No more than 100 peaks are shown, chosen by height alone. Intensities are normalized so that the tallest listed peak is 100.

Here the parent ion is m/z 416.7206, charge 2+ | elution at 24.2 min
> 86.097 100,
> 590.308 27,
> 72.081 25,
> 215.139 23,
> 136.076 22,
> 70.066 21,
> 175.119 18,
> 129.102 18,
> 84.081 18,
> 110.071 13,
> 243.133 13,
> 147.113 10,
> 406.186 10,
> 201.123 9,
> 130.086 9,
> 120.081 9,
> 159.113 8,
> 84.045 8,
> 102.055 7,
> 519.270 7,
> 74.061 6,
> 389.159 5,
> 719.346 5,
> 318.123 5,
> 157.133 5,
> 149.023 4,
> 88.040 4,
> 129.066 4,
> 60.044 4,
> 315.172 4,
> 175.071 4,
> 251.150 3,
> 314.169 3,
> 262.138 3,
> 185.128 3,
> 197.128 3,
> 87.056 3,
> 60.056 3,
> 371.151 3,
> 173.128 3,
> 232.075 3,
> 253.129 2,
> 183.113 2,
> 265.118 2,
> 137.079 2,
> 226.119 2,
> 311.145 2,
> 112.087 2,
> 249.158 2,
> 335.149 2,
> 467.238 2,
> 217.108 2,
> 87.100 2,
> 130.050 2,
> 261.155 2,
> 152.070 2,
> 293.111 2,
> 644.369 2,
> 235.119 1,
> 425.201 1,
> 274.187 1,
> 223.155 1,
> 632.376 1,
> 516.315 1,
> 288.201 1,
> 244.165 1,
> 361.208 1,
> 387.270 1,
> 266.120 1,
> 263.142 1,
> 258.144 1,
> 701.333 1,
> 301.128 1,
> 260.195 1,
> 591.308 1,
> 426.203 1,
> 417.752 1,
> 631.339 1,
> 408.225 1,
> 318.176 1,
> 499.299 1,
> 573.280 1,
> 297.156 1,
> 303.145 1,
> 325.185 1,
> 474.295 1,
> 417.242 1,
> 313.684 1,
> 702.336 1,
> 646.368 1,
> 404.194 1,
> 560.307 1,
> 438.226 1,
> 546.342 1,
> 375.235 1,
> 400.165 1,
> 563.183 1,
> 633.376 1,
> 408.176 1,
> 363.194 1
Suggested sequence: LEAIAC(cam)R
Probability: 99%
PTMs: carbamidomethylation on C6
Theoretical neutral mass: 831.4273 Da
Bonds covered: 6 of 6
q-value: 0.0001
Source protein: T-complex protein 1 subunit eta (A0A3Q0KPW4)
Taxon: Schistosoma mansoni
Observed mass: 831.427 Da
Residues whose order the peaks leave open: none
Fragment ions: 84.045 [immonium E-18] | 86.097 [immonium L/I] | 87.100 [immonium L/I isotope] | 102.055 [immonium E] | 112.087 [immonium R-17] | 157.133 [int. AI-28] | 175.119 [y1] | 185.128 [int. AI] | 215.139 [a2] | 232.075 [int. AC(cam)] | 243.133 [b2] | 314.169 [b3] | 318.123 [y2-17] | 335.149 [y2] | 389.159 [y3-17] | 406.186 [y3] | 519.270 [y4] | 573.280 [y5-17] | 590.308 [y5] | 591.308 [y5 isotope] | 701.333 [y6-18] | 702.336 [y6-18 isotope] | 719.346 [y6]

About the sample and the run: Material from Schistosoma mansoni was analysed. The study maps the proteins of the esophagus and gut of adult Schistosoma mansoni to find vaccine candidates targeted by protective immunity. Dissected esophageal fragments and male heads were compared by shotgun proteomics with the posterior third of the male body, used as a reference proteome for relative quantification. Sample conditions: material: male posterior third (back end); time: adult, 45 days after mouse infection; sex: male. Protease used: trypsin.